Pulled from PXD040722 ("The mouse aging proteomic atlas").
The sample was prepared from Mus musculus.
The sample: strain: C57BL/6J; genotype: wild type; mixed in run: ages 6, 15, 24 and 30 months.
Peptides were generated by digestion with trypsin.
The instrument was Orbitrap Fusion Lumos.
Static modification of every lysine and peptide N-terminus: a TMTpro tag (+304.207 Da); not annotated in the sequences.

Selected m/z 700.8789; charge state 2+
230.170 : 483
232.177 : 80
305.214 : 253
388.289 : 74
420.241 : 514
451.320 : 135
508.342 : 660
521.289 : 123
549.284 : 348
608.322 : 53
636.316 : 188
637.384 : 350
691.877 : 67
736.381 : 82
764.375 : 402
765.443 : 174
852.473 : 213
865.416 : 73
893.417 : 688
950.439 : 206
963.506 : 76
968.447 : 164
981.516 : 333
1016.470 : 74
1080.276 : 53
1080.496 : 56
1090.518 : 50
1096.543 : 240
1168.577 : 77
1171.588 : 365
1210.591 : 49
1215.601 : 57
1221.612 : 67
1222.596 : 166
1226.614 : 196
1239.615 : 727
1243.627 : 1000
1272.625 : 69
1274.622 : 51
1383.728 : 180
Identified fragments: 451.32 y1 | 508.34 y2 | 637.38 y3 | 765.44 y4 | 852.47 y5 | 981.52 y6 | 420.24 b1 | 549.28 b2 | 636.32 b3 | 764.38 b4 | 893.42 b5 | 950.44 b6 | 963.51 y6-H2O | 521.29 a2 | 608.32 a3 | 736.38 a4 | 865.42 a5 | 691.88 prec-H2O(2+) | 305.21 cleaved tag
Possible identities:
1. DESQEGK (0.99)
Elemental formula: C46[13C]14H99N11[15N]4O22
Calculated monoisotopic mass: 1399.7440 Da
Cleavages seen: 6 of 6
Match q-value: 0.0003
Source protein: Succinate dehydrogenase [ubiquinone] iron-sulfur subunit, mitochondrial (Sdhb, Q9CQA3)
Neutral mass: 1399.743 Da
Order not fixed by the main ion series: none